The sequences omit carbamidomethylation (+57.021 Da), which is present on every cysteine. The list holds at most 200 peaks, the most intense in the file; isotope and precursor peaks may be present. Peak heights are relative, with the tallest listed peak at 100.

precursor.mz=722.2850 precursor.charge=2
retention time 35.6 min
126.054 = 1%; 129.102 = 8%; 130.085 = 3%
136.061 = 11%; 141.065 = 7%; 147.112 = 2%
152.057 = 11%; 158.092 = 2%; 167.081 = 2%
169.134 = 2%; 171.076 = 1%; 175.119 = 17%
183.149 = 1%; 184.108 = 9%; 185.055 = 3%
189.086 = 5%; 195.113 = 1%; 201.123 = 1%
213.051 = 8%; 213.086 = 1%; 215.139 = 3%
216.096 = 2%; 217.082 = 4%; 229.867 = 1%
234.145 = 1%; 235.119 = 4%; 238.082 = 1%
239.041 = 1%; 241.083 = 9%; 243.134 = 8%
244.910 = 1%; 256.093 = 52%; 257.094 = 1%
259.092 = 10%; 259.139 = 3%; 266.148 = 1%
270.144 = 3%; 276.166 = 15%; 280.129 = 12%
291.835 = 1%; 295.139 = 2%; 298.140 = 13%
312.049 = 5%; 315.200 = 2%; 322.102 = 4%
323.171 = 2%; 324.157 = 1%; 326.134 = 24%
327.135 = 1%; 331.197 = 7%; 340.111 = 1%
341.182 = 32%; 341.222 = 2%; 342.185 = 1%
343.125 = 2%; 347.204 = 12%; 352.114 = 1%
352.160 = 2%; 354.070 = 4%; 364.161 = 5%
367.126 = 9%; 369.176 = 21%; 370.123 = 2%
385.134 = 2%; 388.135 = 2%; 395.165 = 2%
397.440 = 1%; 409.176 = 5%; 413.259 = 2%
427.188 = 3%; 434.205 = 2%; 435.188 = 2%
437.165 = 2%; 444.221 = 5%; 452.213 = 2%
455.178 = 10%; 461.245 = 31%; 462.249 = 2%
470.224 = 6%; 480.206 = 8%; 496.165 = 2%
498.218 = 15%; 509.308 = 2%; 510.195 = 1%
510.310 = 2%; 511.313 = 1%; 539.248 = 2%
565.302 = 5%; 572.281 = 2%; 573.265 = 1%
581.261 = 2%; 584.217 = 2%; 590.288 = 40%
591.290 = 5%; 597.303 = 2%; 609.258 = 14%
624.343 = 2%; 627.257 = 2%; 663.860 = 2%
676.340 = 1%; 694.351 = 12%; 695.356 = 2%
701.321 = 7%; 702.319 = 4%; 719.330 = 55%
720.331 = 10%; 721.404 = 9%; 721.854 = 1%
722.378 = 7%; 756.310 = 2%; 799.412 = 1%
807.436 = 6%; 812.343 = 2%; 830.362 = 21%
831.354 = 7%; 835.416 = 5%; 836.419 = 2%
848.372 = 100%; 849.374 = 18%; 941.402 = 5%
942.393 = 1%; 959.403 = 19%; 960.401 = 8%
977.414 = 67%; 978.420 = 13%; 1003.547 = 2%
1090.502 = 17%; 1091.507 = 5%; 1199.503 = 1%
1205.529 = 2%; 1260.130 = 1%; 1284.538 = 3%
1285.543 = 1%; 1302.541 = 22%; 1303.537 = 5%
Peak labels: 175.119 is y1, 276.166 is y2, 347.204 is y3, 461.245 is y4, 590.288 is y5, 719.330 is y6, 848.372 is y7, 977.414 is y8, 1090.502 is y9, 1205.529 is y10, 239.041 is b2, 354.070 is b3, 158.092 is y1-NH3, 259.139 is y2-NH3, 444.221 is y4-NH3, 572.281 is y5-H2O, 573.265 is y5-NH3, 701.321 is y6-H2O, 830.362 is y7-H2O, 831.354 is y7-NH3, 959.403 is y8-H2O, 480.206 is y8-H2O++, 141.065 is b2-H3PO4, 256.093 is b3-H3PO4, 369.176 is b4-H3PO4, 498.218 is b5-H3PO4, 627.257 is b6-H3PO4, 756.310 is b7-H3PO4, 215.139 is int. LE-CO, 241.083 is int. EE-H2O, 243.134 is int. LE, 259.092 is int. EE, 370.123 is int. EEE-H2O, 388.135 is int. EEE, 257.094 is b3-H3PO4 isotope, 462.249 is y4 isotope, 591.290 is y5 isotope, 702.319 is y6-H2O isotope, 720.331 is y6 isotope, 849.374 is y7 isotope, 960.401 is y8-H2O isotope, 978.420 is y8 isotope, 1091.507 is y9 isotope
Shortlist:
1. AS(+79.97)DLEEEENATR	secure, 99%
Modified residues: phosphorylation on S2
Calculated mass: 1442.5562 Da
Precursor mass error: -0.6 ppm
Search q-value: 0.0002
Species: Mus musculus
Measured neutral mass: 1442.555 Da
Residues whose order the peaks leave open: A1-S2

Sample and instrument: The sample was obtained from Mus musculus. The sample: extract: phosphopeptides (titanium dioxide enrichment). The proteins were cleaved with trypsin. Recorded on Q Exactive.